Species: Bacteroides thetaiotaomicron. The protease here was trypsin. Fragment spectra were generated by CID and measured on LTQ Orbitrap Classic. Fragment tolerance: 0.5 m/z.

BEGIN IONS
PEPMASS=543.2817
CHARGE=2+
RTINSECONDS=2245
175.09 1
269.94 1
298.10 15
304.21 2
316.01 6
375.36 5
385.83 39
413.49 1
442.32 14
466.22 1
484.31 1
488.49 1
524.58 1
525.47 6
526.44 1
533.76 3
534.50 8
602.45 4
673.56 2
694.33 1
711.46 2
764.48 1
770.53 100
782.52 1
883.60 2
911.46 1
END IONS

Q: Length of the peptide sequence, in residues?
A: 10 residues.

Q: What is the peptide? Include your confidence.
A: DSLPANIAER
Confidence: 0.99

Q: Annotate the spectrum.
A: 304.21 (y2 +ER), 375.36 (y3 +A), 602.45 (y5 +NI), 673.56 (y6 +A), 770.53 (y7 +P), 385.83 (y7++), 442.32 (y8++ +L), 484.31 (b5), 711.46 (b7 +NI), 782.52 (b8 +A), 298.10 (b3-H2O), 764.48 (b8-H2O), 534.50 (p-H2O++)

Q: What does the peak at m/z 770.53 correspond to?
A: The ion y7 gives the peak at m/z 770.53; it corresponds to the last 7 residues (PANIAER), charge 1+.

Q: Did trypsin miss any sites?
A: Zero missed sites.